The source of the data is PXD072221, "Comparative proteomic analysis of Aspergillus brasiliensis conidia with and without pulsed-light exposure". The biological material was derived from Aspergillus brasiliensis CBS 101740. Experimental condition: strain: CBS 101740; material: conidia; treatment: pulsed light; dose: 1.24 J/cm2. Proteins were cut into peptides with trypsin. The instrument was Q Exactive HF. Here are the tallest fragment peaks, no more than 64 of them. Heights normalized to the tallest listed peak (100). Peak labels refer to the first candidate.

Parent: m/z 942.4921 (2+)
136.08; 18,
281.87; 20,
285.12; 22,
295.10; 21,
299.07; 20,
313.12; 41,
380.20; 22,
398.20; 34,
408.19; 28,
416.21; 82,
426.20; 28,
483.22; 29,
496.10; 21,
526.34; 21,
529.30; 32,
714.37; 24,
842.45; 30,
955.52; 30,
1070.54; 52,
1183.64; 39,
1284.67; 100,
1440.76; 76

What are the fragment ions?
416.21,y4
529.30,y5 +L
714.37,y7 +NA
842.45,y8 +Q
955.52,y9 +I
1070.54,y10 +D
1183.64,y11 +L
1284.67,y12 +T
1440.76,y14 +GV
398.20,y4-H2O
313.12,b4-H2O
426.20,b5-H2O
483.22,b6-H2O

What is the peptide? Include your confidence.
EGGSIGVTLDIQNALGPDK
P(correct): 99%

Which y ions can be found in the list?
y4, y5, y7, y8, y9, y10, y11, y12 and y14.

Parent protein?
Peptidase M20 dimerisation domain-containing protein (ASPBRDRAFT_164186, A0A1L9U3D3), residues 382 to 400.